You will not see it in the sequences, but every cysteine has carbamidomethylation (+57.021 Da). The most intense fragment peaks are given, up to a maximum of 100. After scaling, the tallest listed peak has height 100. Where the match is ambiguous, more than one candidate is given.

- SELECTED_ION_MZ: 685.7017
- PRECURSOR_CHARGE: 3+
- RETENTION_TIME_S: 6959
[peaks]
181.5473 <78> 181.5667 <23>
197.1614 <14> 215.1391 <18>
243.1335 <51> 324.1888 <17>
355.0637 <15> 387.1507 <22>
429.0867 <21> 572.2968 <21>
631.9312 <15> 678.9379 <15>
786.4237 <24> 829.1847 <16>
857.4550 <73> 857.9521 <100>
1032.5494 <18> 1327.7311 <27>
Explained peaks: {"y8": 786.4237, "y10": 1032.5494, "y13": 1327.7311, "y17²⁺": 857.4550, "b2": 243.1335, "b3-H2O": 324.1888, "a2": 215.1391, "int PSSD": 387.1507, "y17²⁺ 13C": 857.9521}
Peptide: ELVPSSDPVVFVVGAFAHGK 90%
PTMs: none
Formula: C96H147N23O27
Precursor error: -0.2 ppm
Share of listed intensity explained: 62%
Bonds covered: 5 of 19
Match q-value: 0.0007
Observed mass: 2054.083 Da
Residues whose order the peaks leave open: E1-L2, P4-D7, P8-V10, F11-V12, V13-K20

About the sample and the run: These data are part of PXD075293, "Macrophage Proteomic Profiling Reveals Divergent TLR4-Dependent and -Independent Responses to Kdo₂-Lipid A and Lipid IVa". Sample species: Mus musculus. Conditions of this sample: strain: immortalized bone-marrow-derived macrophages (iBMDM); material: cells; genotype: AOAH knockout; treatment: Pam3CSK4 priming then transfected Kdo2-lipid A (double stimulation); time: 6 h priming then 24 h transfection. The protease used was trypsin. For these measurements the instrument was LTQ Orbitrap Elite and fragmentation was done by HCD.